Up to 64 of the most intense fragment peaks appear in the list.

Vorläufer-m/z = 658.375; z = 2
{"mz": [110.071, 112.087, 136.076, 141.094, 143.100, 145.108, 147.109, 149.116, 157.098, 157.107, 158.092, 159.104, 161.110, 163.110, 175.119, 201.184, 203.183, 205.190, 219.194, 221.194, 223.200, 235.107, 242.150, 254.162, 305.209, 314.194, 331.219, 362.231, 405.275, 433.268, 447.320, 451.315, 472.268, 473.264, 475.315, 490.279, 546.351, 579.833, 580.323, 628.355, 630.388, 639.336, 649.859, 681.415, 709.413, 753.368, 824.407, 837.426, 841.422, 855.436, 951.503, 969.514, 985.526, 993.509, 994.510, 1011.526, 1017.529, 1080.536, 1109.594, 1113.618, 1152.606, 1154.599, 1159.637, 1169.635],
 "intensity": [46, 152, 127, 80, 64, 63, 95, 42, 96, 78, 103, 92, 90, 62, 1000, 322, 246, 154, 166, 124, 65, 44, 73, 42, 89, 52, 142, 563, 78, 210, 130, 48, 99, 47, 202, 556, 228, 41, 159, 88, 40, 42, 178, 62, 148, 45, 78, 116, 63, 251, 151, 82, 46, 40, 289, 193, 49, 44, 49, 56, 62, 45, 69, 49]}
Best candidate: (+304.21)-GIAYFERR, almost certain
Mods: an iTRAQ 8-plex tag on the N-terminus
Formula: C53[13C]7H94N17[15N]O15
Monoisotopic mass: 1314.7351 Da
Intensity explained: 41%
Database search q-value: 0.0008
From protein: ATP synthase gamma chain, chloroplastic (ATPC, Q41075)
Organism: Phaeodactylum tricornutum
Order taken from the database: F5-E6
Fragment ions:
| m/z | ion |
|---|---|
| 112.09 | imm. R-NH3 |
| 136.08 | imm. Y |
| 157.11 | y(1)-H2O |
| 158.09 | y(1)-NH3 |
| 175.12 | y(1) |
| 305.21 | intact tag |
| 314.19 | y(2)-NH3 |
| 331.22 | y(2) |
| 362.23 | b(1) |
| 447.32 | a(2) |
| 475.32 | b(2) |
| 546.35 | b(3) |
| 649.86 | p-NH3^2 |
| 681.42 | a(4) |
| 709.41 | b(4) |
| 753.37 | y(5)-NH3 |
| 824.41 | y(6)-NH3 |
| 841.42 | y(6) |
| 985.53 | b(6) |

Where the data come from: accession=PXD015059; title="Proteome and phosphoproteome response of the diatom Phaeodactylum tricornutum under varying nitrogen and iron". The specimen is from Phaeodactylum tricornutum. Conditions of this sample: material: cells. For digestion, trypsin was used. Note that the instrument was LTQ Orbitrap Velos.